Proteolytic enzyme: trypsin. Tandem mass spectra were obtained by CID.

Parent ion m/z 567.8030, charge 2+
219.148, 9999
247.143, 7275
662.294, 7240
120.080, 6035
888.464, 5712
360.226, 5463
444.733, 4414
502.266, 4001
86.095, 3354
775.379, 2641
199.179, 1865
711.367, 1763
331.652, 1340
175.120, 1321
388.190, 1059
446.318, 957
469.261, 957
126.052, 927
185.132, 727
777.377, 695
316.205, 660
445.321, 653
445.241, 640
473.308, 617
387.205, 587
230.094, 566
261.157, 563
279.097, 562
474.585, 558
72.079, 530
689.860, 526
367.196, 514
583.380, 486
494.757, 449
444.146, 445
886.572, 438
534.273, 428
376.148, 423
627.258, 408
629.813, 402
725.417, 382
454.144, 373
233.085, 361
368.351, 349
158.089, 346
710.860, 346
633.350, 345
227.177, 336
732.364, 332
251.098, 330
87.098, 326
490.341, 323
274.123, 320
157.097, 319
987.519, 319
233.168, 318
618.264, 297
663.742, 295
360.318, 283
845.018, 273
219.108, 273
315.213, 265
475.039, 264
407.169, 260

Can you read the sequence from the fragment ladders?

The precursor is at m/z 567.8030, its charge is 2+, and its neutral mass is 1133.591 Da.

y series | from C-terminus | start H2O + H+ (19.018):
y1 175.120: +156.102 = R
y? 502.266: +327.146 = a gap of unknown composition
y? 662.294: +160.028 = C(+57.02)
y? 775.379: +113.085 = L/I
y? 888.464: +113.085 = L/I
y? 987.519: +99.055 = V
Gap between the last y ion and the whole peptide (MH+): 147.08 = F

b series, N-terminal residue first, counted from a proton (1.007):
b2 247.143: +246.136 = possibly F + V (order not shown)
b3 360.226: +113.083 = L/I
b4 473.308: +113.082 = L/I
b5 633.350: +160.042 = C(+57.02)

These singly charged ions give only part of the sequence: FVLLC[Carbamidomethyl](327.146 Da)R. Each L may be isoleucine.

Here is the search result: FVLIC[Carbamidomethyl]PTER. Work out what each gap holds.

PTE accounts for the 327.146 gap (calc. 327.143).
Total: 1133.590 Da calculated, 1133.591 Da from the precursor.

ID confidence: 0.99
Peaks accounted for:
72.079 imm V
86.095 imm L/I
87.098 imm L/I isotope
120.080 imm F
158.089 y(1)-NH3
175.120 y(1)
199.179 int. LI-CO
219.148 a(2)
227.177 int. LI
247.143 b(2)
274.123 int. IC[Carbamidomethyl]
331.652 y(5)++
360.226 b(3)
387.205 y(3)-H2O
388.190 y(6)++
444.733 y(7)++
445.321 a(4)
473.308 b(4)
502.266 y(4)
633.350 b(5)
662.294 y(5)
775.379 y(6)
888.464 y(7)
987.519 y(8)